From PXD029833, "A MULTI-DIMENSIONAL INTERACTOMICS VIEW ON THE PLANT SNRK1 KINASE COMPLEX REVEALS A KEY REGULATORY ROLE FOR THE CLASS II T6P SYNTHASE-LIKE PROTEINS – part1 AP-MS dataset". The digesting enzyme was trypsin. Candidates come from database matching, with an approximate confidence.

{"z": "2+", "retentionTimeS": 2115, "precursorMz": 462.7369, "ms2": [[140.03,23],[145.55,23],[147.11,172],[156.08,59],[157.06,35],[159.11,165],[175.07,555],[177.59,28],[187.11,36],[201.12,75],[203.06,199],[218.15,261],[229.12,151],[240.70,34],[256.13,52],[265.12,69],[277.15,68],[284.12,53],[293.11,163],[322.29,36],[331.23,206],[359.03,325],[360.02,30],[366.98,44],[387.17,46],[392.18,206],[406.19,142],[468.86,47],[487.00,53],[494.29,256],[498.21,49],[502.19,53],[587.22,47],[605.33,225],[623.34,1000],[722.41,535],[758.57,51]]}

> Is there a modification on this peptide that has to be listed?
Nope.

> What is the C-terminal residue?
K = lysine.

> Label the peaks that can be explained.
y1 = 147.11; int. SV-CO = 159.11; a2 = 175.07; int. SV = 187.11; y2-NH3 = 201.12; b2 = 203.06; y2 = 218.15; int. VE = 229.12; int. EY-CO = 265.12; int. YL = 277.15; b3-H2O = 284.12; int. EY = 293.11; y3 = 331.23; int. VEY = 392.18; int. EYL = 406.19; y4 = 494.29; y5-H2O = 605.33; y5 = 623.34; y6 = 722.41

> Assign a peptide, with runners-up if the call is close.
DSVEYLAK
P(correct): 99%
Could also be: none

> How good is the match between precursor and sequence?
m/z (calc) = 462.7373; error = -0.8 ppm.